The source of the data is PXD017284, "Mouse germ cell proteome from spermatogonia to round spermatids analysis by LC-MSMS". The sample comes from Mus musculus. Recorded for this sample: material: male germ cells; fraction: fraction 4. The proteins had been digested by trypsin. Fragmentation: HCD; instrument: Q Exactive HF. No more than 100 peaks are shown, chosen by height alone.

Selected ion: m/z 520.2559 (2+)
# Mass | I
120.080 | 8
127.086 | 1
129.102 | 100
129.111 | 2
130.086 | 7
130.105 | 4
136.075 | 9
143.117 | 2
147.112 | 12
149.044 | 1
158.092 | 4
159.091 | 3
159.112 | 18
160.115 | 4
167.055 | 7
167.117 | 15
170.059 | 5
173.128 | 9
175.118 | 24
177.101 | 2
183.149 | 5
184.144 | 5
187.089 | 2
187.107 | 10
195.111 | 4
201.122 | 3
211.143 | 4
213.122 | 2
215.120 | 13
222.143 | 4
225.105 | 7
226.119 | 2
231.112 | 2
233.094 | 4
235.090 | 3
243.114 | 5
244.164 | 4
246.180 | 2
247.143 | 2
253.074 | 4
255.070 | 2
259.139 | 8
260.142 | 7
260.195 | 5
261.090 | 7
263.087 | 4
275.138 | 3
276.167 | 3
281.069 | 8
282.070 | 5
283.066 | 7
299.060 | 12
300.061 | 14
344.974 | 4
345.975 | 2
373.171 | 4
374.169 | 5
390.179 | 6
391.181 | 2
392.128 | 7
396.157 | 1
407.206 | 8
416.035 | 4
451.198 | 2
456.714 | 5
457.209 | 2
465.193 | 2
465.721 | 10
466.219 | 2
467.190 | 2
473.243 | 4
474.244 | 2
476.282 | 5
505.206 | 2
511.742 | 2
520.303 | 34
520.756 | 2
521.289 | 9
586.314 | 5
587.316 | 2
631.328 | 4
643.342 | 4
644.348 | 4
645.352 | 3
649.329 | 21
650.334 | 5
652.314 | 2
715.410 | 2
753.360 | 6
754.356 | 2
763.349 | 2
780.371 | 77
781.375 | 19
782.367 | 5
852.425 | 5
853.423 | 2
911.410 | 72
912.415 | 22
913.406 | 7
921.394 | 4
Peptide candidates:
- KMMEIMTR (99%)
Elemental formula: C42H78N12O12S3
Precursor mass error: -5.0 ppm
Matched intensity: 36%
Backbone bonds with an ion: 6 of 7
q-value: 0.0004
Observed mass: 1038.497 Da
Explained peaks: immonium R (129.111); y1-NH3 (158.092); y1 (175.118); b2-NH3 (243.114); y2-NH3 (259.139); y2 (276.167); b3-H2O (373.171); y3-NH3 (390.179); y3-NH3 isotope (391.181); int(MME) (392.128); y3 (407.206); parent-NH3++ (511.742); y5 (649.329); y5 isotope (650.334); y6-NH3 (763.349); y6 (780.371); y6 isotope (781.375); y7 (911.410); y7 isotope (912.415)